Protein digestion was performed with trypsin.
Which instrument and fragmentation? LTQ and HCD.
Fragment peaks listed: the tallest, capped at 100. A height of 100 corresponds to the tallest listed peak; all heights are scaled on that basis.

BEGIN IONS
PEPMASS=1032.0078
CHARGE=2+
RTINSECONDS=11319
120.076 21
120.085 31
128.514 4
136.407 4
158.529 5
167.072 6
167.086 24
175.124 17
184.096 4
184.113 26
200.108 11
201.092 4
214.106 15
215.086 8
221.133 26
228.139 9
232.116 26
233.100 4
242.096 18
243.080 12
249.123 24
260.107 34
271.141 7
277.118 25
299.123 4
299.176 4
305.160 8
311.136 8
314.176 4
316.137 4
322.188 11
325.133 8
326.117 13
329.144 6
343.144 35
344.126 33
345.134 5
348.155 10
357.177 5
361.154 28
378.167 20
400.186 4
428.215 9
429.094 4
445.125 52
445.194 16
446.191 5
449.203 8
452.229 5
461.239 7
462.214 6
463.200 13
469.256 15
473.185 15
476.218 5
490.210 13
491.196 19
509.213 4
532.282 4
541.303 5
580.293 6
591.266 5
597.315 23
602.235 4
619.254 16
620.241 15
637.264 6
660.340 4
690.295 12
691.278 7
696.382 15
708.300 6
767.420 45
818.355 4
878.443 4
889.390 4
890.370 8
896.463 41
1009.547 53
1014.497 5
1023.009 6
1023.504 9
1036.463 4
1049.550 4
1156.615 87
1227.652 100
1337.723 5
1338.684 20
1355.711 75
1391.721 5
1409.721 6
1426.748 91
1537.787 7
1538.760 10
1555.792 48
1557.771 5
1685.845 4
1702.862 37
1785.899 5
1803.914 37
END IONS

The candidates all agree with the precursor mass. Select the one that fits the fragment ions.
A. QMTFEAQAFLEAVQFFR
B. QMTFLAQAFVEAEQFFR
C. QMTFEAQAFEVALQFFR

Answer: A

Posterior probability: 99%
Assigned peaks: 322.188 is y2, 469.256 is y3, 597.315 is y4, 696.382 is y5, 767.420 is y6, 896.463 is y7, 1009.547 is y8, 1156.615 is y9, 1227.652 is y10, 1355.711 is y11, 1426.748 is y12, 1555.792 is y13, 1702.862 is y14, 1803.914 is y15, 260.107 is b2, 361.154 is b3, 637.264 is b5, 708.300 is b6, 305.160 is y2-NH3, 452.229 is y3-NH3, 580.293 is y4-NH3, 1338.684 is y11-NH3, 1409.721 is y12-NH3, 1537.787 is y13-H2O, 1538.760 is y13-NH3, 1685.845 is y14-NH3, 1785.899 is y15-H2O, 242.096 is b2-H2O, 243.080 is b2-NH3, 343.144 is b3-H2O, 344.126 is b3-NH3, 490.210 is b4-H2O, 491.196 is b4-NH3, 619.254 is b5-H2O, 620.241 is b5-NH3, 690.295 is b6-H2O, 691.278 is b6-NH3, 818.355 is b7-H2O, 889.390 is b8-H2O, 890.370 is b8-NH3, 1036.463 is b9-H2O, 1023.009 is prec-H2O++, 215.086 is internal MT-H2O, 233.100 is internal MT, 249.123 is internal TF, 271.141 is internal AQA, 277.118 is internal FE, 299.176 is internal AVQ, 311.136 is internal EAQ-H2O, 314.176 is internal LEA, 329.144 is internal EAQ, 348.155 is internal FEA, 378.167 is internal TFE, 400.186 is internal EAQA, 428.215 is internal EAVQ, 449.203 is internal TFEA, 461.239 is internal AFLE, 476.218 is internal FEAQ, 509.213 is internal MTFE, 345.134 is b3-NH3 iso1, 1023.504 is prec-H2O++ iso1